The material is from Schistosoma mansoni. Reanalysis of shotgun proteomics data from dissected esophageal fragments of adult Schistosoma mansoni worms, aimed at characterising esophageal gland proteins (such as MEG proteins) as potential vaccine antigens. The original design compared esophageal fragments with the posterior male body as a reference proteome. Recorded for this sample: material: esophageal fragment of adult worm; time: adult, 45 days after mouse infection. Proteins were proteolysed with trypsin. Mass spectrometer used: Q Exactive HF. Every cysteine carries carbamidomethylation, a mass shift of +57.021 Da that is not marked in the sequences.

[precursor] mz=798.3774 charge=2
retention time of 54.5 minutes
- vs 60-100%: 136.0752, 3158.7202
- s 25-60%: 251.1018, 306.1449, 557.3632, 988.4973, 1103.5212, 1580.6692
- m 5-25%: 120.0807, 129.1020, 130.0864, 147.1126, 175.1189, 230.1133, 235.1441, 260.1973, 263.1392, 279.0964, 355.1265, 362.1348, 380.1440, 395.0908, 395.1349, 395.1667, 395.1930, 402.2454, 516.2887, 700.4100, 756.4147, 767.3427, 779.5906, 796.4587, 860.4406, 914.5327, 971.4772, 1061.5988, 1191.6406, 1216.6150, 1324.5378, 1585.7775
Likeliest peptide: DYTIDQCALNINR
Estimated probability: 0.99
Could also be: none in contention
Modified residues: only the fixed ones
Explained intensity: 45%
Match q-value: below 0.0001
Interpreted peaks: 136.0752: imm(Y) | 175.1189: y1 | 251.1018: a2 | 279.0964: b2 | 362.1348: b3-H2O | 380.1440: b3 | 402.2454: y3 | 516.2887: y4 | 700.4100: y6 | 860.4406: y7 | 971.4772: y8-NH3 | 988.4973: y8 | 1103.5212: y9 | 1216.6150: y10
Likely also present: AAYVEFTQQPSIIK/2 at m/z 797.93, with 147.1126: y1 | 260.1973: y2 | 306.1449: b3 | 557.3632: y5 | 914.5327: y8 | 1061.5988: y9